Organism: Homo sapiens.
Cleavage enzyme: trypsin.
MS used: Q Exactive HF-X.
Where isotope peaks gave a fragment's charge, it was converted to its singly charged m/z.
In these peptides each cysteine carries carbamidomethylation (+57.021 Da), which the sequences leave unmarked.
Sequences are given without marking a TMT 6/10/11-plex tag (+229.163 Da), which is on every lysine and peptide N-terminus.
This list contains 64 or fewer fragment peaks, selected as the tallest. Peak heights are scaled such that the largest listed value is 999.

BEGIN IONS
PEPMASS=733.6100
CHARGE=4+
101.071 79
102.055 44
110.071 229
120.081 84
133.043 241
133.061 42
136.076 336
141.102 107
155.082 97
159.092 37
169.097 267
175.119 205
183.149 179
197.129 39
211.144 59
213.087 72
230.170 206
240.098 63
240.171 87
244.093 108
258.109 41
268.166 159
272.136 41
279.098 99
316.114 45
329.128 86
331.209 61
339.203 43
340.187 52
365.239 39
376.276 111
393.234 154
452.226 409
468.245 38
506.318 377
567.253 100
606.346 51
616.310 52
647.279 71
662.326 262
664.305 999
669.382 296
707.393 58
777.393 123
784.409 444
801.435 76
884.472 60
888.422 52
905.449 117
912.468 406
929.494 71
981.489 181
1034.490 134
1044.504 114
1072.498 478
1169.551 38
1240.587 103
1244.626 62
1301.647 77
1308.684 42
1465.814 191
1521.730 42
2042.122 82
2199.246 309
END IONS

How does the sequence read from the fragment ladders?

Taking the precursor at m/z 733.6100 with its charge of 4+, we get a neutral mass of 2930.411 Da.

Starting from water plus a proton (19.018), the y series reads from the C-terminus:
y1 175.119: +156.101 = R
y3 452.226: +277.107 = perhaps N + Y (order unknown)
y4 567.253: +115.027 = D
y5 664.305: +97.052 = P
y6 777.393: +113.088 = L/I
y7 905.449: +128.056 = Q
y8 1034.490: +129.041 = E
y10 1244.626: +210.136 = perhaps L/I + P (order unknown)
y11 1301.647: +57.021 = G
y13 1521.730: +220.083 = perhaps G + Y (order unknown)
Delta mass, final y ion to intact peptide (MH+): 1409.69 = a gap, left open

The b ions, taken from the N-terminus, build up from a proton (1.007):
b1 393.234: +392.227 = Y with the terminal +229.16
b2 506.318: +113.084 = L/I
b3 669.382: +163.064 = Y
b4 784.409: +115.027 = D
b5 912.468: +128.059 = Q
b6 1072.498: +160.030 = C(+57.02)
b7 1169.551: +97.053 = P
b8 1240.587: +71.036 = A

Across the two ladders, b 1240.587 to the complement of y 1521.730: 170.11 = perhaps A + V, or G + L/I (order unknown)

So far the sequence reads YLYDQCPA[gap 170.11][gap 220.083]G[gap 210.136]EQLPD[gap 277.107]R, with masses in place of the unread parts. L stands for leucine or isoleucine, which have the same mass.

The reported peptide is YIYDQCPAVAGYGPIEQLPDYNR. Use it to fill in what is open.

- VA: calculated 170.106, observed 170.11
- GY: calculated 220.085, observed 220.083
- PI: calculated 210.137, observed 210.136
- YN: calculated 277.106, observed 277.107
Its calculated mass is 2930.411 Da, and the precursor gives 2930.411.

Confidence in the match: confident, 99%
Fragment matches: 175.119 (y1 +R), 452.226 (y3 +YN), 567.253 (y4 +D), 664.305 (y5 +P), 777.393 (y6 +L), 905.449 (y7 +Q), 1034.490 (y8 +E), 1244.626 (y10 +PI), 1301.647 (y11 +G), 1521.730 (y13 +GY), 393.234 (b1 +Y), 506.318 (b2 +I), 669.382 (b3 +Y), 784.409 (b4 +D), 912.468 (b5 +Q), 1072.498 (b6 +C), 1169.551 (b7 +P), 1240.587 (b8 +A), 272.136 (y2-NH3), 647.279 (y5-NH3), 888.422 (y7-NH3), 365.239 (a1), 884.472 (a5), 1044.504 (a6), 141.102 (int(PA-CO)), 155.082 (int(GP)), 169.097 (int(PA)), 183.149 (int(PI-CO)), 211.144 (int(PI)), 213.087 (int(PD)), 240.098 (int(EQ-H2O)), 244.093 (int(DQ)), 258.109 (int(EQ)), 268.166 (int(PAV)), 279.098 (int(YD)), 329.128 (int(CPA)), 339.203 (int(QLP)), 340.187 (int(PIE)), 468.245 (int(PIEQ)), 101.071 (imm. Q), 102.055 (imm. E), 133.043 (imm. C(cam)), 136.076 (imm. Y), 230.170 (cleaved tag)